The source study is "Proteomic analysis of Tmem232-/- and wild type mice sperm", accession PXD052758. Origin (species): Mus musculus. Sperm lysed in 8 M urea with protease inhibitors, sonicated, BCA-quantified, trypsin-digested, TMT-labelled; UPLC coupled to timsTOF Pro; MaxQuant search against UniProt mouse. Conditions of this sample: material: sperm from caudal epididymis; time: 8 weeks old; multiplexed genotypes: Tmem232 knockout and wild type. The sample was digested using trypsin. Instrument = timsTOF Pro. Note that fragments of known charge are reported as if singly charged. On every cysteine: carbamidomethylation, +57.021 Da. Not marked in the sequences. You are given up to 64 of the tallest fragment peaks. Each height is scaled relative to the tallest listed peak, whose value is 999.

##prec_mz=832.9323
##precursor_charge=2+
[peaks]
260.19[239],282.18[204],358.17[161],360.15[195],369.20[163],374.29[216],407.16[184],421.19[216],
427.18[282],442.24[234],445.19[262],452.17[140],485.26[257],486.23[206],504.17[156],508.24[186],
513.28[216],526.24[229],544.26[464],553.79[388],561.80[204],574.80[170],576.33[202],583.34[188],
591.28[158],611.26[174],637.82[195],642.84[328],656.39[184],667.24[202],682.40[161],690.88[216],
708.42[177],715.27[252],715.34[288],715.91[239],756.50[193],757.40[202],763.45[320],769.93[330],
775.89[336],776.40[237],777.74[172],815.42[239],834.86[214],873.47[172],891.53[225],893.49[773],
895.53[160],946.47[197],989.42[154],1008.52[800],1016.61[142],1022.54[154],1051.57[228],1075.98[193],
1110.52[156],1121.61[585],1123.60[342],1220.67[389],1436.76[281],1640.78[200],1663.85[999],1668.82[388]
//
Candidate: EVESVLDMFNQLLK
Est. probability: 90%
Other possibilities: none
Explained intensity: 23% | Bond coverage: 5 of 13 | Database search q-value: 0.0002 | From protein: Dynein axonemal heavy chain 8 (Dnah8, Q91XQ0) | Residues: 939-952 | Stretches of unproven order: E1-V2, E3-S4, M8-K14
Fragment annotation: y7 893.49 | y8 1008.52 | y9 1121.61 | y10 1220.67 | y12 1436.76 | b4 445.19 | b5 544.26 | b4-H2O 427.18